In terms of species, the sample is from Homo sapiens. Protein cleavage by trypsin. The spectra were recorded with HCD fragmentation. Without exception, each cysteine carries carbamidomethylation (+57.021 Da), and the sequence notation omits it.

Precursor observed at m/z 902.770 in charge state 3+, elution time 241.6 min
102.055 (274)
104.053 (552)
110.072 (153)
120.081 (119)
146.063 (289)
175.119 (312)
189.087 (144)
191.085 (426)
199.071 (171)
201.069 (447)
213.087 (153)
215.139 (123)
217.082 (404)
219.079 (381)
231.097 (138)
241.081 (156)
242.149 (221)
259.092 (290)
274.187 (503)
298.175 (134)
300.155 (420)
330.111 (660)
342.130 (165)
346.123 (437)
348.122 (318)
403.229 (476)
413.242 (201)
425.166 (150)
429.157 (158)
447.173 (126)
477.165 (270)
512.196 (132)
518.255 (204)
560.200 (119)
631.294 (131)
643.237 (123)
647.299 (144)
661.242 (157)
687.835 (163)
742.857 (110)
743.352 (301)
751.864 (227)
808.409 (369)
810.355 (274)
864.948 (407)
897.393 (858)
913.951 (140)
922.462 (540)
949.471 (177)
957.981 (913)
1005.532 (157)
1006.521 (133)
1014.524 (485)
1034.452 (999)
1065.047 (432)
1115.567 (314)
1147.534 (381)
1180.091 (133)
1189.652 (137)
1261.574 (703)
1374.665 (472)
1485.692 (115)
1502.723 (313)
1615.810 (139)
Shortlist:
* MSEETTLADLLQLNLHSYEDEVR: almost certain, 99%
Monoisotopic mass: 2705.2854 Da | Bonds covered: 21 of 22 | From protein: Dynein axonemal heavy chain 17 (DNAH17, Q9UFH2) | Residues: 1376-1398
Peak annotations: 175.12 is y(1) | 274.19 is y(2) | 403.23 is y(3) | 518.26 is y(4) | 647.30 is y(5) | 810.36 is y(6) | 897.39 is y(7) | 1034.45 is y(8) | 1147.53 is y(9) | 1261.57 is y(10) | 631.29 is y(10)(2+) | 1374.67 is y(11) | 687.84 is y(11)(2+) | 1502.72 is y(12) | 751.86 is y(12)(2+) | 1615.81 is y(13) | 808.41 is y(13)(2+) | 864.95 is y(14)(2+) | 922.46 is y(15)(2+) | 957.98 is y(16)(2+) | 1014.52 is y(17)(2+) | 1065.05 is y(18)(2+) | 1115.57 is y(19)(2+) | 1180.09 is y(20)(2+) | 219.08 is b(2) | 348.12 is b(3) | 477.17 is b(4) | 1485.69 is y(12)-17 | 742.86 is y(12)-18(2+) | 743.35 is y(12)-17(2+) | 913.95 is y(15)-17(2+) | 949.47 is y(16)-17(2+) | 201.07 is b(2)-18 | 330.11 is b(3)-18 | 560.20 is b(5)-18 | 661.24 is b(6)-18 | 191.09 is a(2) | 189.09 is int(SE-28) | 199.07 is int(SE-18) | 213.09 is int(ET-18) | 215.14 is int(TL) | 217.08 is int(SE) | 231.10 is int(ET) | 241.08 is int(EE-18) | 242.15 is int(LQ) | 259.09 is int(EE) | 300.16 is int(LAD) | 346.12 is int(SEE) | 413.24 is int(LADL) | 447.17 is int(SEET) | 102.06 is immonium E | 104.05 is immonium M | 110.07 is immonium H